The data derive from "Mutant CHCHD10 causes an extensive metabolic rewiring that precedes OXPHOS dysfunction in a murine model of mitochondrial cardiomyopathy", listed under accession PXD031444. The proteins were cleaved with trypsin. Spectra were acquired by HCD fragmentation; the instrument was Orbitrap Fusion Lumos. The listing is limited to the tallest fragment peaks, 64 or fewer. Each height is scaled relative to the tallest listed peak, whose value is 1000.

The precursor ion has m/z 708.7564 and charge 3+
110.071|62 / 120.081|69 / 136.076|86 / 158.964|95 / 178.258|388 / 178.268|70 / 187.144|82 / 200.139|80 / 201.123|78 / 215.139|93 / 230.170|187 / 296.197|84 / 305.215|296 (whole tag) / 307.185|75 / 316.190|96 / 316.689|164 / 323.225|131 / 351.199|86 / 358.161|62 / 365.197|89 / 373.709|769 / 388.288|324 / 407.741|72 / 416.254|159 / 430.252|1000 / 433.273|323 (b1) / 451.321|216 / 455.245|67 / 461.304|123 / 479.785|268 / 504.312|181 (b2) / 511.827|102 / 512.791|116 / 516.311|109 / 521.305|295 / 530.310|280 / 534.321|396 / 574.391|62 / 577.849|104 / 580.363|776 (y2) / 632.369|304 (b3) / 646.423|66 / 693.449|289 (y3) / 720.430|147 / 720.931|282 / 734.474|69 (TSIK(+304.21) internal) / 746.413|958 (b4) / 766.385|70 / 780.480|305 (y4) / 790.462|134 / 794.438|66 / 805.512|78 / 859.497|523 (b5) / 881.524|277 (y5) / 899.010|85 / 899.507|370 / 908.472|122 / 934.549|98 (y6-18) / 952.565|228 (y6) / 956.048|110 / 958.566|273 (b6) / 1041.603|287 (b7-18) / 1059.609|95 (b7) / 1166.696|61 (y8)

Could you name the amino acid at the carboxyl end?
Glutamate (E)

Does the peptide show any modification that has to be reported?
Yes, record a TMTpro tag on the N-terminus and a TMTpro tag on K13.

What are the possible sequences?
(+304.21)-QAQNIVTLATSIK(+304.21)E
Chance of being right: 99%

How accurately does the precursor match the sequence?
The expected m/z is 708.7555, making the error +1.2 ppm.

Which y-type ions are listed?
y2, y3, y4, y5, y6 and y8.

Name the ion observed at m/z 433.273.
Identity of m/z 433.273: b1 - the first residue (Q), charge 1+.

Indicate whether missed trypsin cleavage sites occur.
The peptide has 1, after K13.